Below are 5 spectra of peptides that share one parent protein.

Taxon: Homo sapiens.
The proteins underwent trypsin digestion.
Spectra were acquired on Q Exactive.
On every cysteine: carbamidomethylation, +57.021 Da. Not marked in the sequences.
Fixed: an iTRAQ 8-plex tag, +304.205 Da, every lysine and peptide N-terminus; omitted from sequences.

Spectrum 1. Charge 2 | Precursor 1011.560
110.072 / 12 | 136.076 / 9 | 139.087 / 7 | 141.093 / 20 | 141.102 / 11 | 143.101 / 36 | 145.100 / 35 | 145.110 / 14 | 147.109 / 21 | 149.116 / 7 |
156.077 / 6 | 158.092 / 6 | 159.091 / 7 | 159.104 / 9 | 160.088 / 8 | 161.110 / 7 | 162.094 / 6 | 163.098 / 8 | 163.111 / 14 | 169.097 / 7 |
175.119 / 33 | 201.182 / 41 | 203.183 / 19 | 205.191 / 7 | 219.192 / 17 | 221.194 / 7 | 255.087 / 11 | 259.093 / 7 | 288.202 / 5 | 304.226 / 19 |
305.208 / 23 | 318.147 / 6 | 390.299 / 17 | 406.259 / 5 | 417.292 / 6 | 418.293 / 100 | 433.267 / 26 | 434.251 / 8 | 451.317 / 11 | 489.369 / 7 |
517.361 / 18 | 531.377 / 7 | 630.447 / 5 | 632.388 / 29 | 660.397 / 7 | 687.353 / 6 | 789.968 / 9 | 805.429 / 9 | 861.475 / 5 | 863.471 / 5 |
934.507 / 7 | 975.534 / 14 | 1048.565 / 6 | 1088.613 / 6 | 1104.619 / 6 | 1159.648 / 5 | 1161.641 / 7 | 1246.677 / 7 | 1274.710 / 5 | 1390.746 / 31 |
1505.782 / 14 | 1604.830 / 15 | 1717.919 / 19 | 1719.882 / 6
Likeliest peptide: LVDGSSALGLANFNAIR
Probability correct: 0.99
What each peak is: 175.12 = y1; 288.20 = y2; 805.43 = y7; 975.53 = y9; 1088.61 = y10; 1159.65 = y11; 1246.68 = y12; 1390.75 = y14; 1505.78 = y15; 1604.83 = y16; 418.29 = b1; 517.36 = b2; 632.39 = b3; 863.47 = b6; 934.51 = b7; 1104.62 = b9; 158.09 = y1-NH3; 687.35 = y14-NH3++; 1717.92 = b15-NH3; 390.30 = a1; 489.37 = a2; 305.21 = intact tag

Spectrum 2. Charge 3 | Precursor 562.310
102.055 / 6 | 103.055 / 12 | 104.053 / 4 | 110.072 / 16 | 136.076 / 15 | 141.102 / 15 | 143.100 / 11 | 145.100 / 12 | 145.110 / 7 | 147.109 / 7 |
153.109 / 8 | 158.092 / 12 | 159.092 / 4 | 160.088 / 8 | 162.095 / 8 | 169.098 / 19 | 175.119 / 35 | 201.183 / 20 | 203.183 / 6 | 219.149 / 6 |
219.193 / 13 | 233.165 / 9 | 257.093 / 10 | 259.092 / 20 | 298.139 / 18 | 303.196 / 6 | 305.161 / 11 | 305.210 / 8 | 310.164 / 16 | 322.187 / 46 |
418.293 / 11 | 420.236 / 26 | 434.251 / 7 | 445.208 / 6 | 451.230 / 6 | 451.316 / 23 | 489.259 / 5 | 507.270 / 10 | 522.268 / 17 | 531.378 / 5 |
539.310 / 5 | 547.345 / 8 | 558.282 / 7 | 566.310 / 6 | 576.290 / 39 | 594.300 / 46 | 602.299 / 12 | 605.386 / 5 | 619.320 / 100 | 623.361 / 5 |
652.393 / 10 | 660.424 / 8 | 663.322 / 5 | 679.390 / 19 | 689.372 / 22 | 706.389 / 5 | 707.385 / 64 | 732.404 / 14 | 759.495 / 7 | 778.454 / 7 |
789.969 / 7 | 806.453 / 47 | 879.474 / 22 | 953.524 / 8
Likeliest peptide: DSSLVFIPAEFR
Probability correct: 0.99
What each peak is: 175.12 = y1; 322.19 = y2; 451.23 = y3; 522.27 = y4; 619.32 = y5; 310.16 = y5++; 732.40 = y6; 879.47 = y7; 420.24 = b1; 507.27 = b2; 594.30 = b3; 707.39 = b4; 806.45 = b5; 953.52 = b6; 158.09 = y1-NH3; 305.16 = y2-NH3; 602.30 = y5-NH3; 489.26 = b2-H2O; 576.29 = b3-H2O; 689.37 = b4-H2O; 566.31 = a3; 679.39 = a4; 141.10 = PA-CO internal; 169.10 = PA internal; 298.14 = PAE internal; 445.21 = PAEF internal; 102.06 = imm. E

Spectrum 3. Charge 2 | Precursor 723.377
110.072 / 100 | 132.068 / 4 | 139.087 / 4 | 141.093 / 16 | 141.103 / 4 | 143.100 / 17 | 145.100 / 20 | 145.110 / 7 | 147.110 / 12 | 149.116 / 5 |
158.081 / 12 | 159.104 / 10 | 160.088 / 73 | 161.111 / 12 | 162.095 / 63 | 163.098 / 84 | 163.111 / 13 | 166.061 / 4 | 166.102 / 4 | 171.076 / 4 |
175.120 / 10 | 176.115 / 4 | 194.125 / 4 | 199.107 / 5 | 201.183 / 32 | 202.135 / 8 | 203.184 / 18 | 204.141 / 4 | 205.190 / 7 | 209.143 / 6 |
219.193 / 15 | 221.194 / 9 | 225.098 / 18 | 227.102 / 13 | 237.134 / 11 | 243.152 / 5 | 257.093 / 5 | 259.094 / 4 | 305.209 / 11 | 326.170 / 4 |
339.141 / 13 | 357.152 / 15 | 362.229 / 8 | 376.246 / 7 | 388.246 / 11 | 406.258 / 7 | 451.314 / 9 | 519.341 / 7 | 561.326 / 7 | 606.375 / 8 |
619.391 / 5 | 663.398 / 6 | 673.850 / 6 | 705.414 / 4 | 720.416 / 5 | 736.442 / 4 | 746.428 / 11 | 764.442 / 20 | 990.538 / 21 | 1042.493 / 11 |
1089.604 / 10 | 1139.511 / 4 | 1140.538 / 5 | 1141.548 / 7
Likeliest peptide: TLSGTPEVHSN
Probability correct: 0.99
What each peak is: 357.15 = y3; 406.26 = b1; 519.34 = b2; 606.38 = b3; 663.40 = b4; 764.44 = b5; 990.54 = b7; 1089.60 = b8; 339.14 = y3-H2O; 746.43 = b5-H2O; 326.17 = PEV internal; 110.07 = imm. H

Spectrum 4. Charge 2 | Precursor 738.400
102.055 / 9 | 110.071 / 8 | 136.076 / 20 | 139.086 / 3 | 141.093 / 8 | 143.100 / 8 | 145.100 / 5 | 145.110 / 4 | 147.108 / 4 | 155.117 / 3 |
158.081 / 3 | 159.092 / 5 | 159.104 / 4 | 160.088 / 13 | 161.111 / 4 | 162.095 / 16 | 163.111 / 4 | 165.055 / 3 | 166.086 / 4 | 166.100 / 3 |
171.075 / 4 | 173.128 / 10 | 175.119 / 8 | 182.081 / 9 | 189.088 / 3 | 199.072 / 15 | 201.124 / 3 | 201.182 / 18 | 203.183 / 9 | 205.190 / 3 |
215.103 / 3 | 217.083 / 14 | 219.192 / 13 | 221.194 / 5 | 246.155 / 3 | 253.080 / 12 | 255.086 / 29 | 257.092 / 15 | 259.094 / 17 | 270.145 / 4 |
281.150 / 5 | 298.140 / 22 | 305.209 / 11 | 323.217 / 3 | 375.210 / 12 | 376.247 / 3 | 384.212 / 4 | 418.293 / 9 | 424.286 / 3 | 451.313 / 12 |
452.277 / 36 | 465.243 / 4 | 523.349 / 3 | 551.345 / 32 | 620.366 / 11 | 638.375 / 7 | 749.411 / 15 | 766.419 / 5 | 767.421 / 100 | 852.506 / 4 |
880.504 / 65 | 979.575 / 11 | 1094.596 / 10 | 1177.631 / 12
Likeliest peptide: FVSEIVDTVY
Probability correct: 0.99
What each peak is: 182.08 = y1; 281.15 = y2; 452.28 = b1; 551.35 = b2; 638.38 = b3; 767.42 = b4; 880.50 = b5; 979.58 = b6; 1094.60 = b7; 620.37 = b3-H2O; 749.41 = b4-H2O; 1177.63 = b8-H2O; 424.29 = a1; 523.35 = a2; 852.51 = a5; 173.13 = TV-CO internal; 199.07 = SE-H2O internal; 201.12 = TV internal; 215.10 = VD internal; 217.08 = SE internal; 102.06 = imm. E; 136.08 = imm. Y; 305.21 = intact tag

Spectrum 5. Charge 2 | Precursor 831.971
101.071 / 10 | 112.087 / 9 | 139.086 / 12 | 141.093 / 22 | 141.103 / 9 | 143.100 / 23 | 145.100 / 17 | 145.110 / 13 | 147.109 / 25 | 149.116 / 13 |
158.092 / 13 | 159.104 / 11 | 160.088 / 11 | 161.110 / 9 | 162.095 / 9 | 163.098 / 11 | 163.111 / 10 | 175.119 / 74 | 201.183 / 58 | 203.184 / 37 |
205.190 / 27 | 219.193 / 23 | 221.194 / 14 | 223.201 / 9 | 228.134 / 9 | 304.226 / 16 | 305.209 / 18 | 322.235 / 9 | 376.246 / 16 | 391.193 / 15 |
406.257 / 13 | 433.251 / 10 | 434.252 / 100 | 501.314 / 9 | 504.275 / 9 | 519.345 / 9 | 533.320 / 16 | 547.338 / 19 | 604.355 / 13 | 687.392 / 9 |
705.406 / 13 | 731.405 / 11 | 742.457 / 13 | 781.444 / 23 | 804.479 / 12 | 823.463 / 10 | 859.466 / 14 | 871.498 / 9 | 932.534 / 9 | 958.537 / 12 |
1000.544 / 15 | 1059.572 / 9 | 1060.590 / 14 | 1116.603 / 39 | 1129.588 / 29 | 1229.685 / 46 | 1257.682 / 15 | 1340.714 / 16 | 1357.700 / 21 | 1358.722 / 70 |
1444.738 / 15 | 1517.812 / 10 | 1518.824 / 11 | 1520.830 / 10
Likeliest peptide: Q(+0.98)LGTVQQVISER
Probability correct: 0.99
What each peak is: 175.12 = y1; 391.19 = y3; 504.28 = y4; 731.41 = y6; 859.47 = y7; 958.54 = y8; 1059.57 = y9; 1116.60 = y10; 1229.69 = y11; 434.25 = b1; 547.34 = b2; 604.36 = b3; 705.41 = b4; 804.48 = b5; 932.53 = b6; 1060.59 = b7; 158.09 = y1-NH3; 687.39 = b4-H2O; 406.26 = a1; 519.35 = a2; 823.46 = precursor-NH3++; 101.07 = imm. Q; 112.09 = imm. R-NH3

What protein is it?
Collagen alpha-3(VI) chain (COL6A3, P12111).